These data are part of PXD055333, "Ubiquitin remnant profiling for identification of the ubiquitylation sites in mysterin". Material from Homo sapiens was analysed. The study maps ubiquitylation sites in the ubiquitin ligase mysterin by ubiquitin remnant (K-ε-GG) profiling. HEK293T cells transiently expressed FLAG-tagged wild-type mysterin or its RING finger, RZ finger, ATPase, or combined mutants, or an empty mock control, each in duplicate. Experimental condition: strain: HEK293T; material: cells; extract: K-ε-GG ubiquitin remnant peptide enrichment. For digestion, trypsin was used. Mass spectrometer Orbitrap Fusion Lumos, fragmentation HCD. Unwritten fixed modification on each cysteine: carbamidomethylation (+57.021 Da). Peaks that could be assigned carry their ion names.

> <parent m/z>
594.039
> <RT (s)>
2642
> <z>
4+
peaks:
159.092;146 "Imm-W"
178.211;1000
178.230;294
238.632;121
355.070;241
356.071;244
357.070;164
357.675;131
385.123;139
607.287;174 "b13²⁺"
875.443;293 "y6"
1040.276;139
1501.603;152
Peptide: HKEPGSGSGGGVYWVDSQQK[GG]R 60%
Neutral mass: 2372.127 Da